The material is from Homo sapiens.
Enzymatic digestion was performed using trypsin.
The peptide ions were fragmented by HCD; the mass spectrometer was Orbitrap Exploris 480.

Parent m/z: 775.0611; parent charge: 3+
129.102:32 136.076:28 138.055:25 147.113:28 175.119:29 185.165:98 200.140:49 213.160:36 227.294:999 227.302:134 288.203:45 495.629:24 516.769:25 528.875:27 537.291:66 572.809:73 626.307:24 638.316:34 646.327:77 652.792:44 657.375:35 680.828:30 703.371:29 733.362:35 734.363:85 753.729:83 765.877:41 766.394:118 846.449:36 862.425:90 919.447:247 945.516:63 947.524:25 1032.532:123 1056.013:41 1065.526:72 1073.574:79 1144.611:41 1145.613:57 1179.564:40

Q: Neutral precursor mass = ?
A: By the relation M = (m/z − 1.00728) × 3, M is 2322.161 Da.

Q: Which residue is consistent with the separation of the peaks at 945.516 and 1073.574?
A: The observed gap, 128.058, agrees with the residue mass of glutamine (Q), 128.059.

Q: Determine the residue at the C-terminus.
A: Arginine, R.

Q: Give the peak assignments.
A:
136.076,imm(Y)
175.119,y1+
185.165,a2+
213.160,b2+
288.203,y2+
516.769,y9++
537.291,b9++
572.809,b10++
646.327,b11++
680.828,y12-H2O++
734.363,y6+
753.729,parent-CH4SO+++
846.449,b7+
862.425,y7+
919.447,y8+
945.516,b8+
1032.532,y9+
1056.013,y18++
1073.574,b9+
1144.611,b10+
1145.613,b10+ isotope
1179.564,y10+

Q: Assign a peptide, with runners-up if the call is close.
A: {"LVQYRGEVQAM[Oxidation]LGQSTEELR": "99%"}